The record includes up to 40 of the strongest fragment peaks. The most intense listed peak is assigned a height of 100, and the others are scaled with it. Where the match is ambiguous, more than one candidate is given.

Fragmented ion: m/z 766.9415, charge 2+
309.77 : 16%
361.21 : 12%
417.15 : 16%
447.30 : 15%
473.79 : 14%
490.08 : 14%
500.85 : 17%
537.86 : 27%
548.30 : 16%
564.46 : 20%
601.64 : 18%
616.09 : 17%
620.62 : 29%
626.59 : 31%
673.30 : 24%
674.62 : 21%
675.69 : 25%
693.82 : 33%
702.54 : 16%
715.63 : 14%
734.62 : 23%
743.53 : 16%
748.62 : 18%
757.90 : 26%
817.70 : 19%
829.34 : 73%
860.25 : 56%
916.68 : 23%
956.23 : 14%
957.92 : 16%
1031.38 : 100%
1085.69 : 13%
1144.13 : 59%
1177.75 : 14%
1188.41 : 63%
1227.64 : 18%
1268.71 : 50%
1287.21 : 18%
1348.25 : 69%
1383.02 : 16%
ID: AIGFIDSGVGGLTVVK
Assignment confidence: 99%
Alternative assignments: none in contention
Mods: none | Calculated mass: 1531.8610 Da | Share of listed intensity explained: 42% | Cleavages seen: 6 of 15 | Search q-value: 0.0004 | Source protein: Glutamate racemase (murI, A0A2T5IKJ9) | Observed mass: 1531.868 Da | Order taken from the database: A1-I2, G3-I5, D6-S7, G8-V9, G11-T13, V14-K16
Peak identities: 616.09 y6; 673.30 y7; 674.62 y14++; 757.90 parent-H2O++; 829.34 y9; 860.25 b9; 956.23 b11-H2O; 1031.38 y11; 1188.41 b13; 1348.25 y14

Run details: The analysed material came from Trichococcus patagoniensis. Recorded for this sample: strain: DSM 18806T; material: cells; treatment: growth at 30 °C; extract: French press lysate, in-gel tryptic digest; fraction: gel slice c. The peptides come from proteins digested with trypsin. Which instrument and fragmentation? LTQ Orbitrap and CID. Low-resolution MS/MS; allow 0.5 m/z on fragment masses.